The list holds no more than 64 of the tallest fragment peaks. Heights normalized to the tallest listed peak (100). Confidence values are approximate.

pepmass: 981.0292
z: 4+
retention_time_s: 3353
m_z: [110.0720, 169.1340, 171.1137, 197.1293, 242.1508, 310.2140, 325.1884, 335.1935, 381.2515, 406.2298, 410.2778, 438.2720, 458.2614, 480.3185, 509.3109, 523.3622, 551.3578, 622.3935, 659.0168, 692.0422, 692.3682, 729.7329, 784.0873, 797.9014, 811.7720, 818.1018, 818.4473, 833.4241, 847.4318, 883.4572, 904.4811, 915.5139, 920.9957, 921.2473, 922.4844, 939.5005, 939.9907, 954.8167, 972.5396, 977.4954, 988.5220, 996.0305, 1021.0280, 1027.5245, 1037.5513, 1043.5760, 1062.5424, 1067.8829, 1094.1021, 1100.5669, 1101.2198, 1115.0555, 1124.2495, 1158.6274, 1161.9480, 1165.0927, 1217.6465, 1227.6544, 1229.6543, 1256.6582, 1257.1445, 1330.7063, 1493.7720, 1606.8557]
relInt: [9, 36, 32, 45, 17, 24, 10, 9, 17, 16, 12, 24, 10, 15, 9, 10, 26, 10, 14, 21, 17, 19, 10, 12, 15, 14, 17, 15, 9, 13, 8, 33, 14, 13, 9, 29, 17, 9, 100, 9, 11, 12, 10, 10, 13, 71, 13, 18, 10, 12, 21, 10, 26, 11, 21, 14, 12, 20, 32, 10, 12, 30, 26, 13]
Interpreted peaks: y3 335.1935, y4 406.2298, y9 915.5139, y9++ 458.2614, y10 972.5396, y11 1043.5760, y12 1229.6543, y13 1330.7063, y14 1493.7720, y15 1606.8557, y31+++ 1100.5669, y32+++ 1124.2495, y33+++ 1161.9480, b2 171.1137, b3 242.1508, b5 438.2720, b6 551.3578, b7 622.3935, a5 410.2778, a6 523.3622, internal PV-CO 169.1340, internal PV 197.1293, internal PVL 310.2140, internal GAPV 325.1884, internal APVL 381.2515, internal PVLAV 480.3185, imm H 110.0720
Possible identities:
#1 LGAPVLAVTNVVDSSIAREADHVLYTWAGPEIAVASTK [good]
Mods: none | Chemical formula: C176H282N46O55 | Theoretical neutral mass: 3920.0684 Da | Intensity explained: 58% | Backbone bonds with an ion: 14 of 37 | Protein match: Glutamine--fructose-6-phosphate aminotransferase [isomerizing] (glmS, A0A1M6E4Q7)

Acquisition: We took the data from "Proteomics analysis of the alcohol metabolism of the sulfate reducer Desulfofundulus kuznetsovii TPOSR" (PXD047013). Derived from Desulfofundulus sp. TPOSR. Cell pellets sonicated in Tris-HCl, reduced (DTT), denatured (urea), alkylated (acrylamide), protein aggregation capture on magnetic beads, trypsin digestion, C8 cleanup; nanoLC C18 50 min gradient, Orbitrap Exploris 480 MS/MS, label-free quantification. Recorded for this sample: strain: TPOSR (DSM 110707); genome: GCF_011393055.1; material: cells; treatment: lactate (20 mM) as electron donor; time: mid-exponential phase. The protein sample was treated with trypsin for digestion. Instrument: Orbitrap Exploris 480; fragmentation: HCD.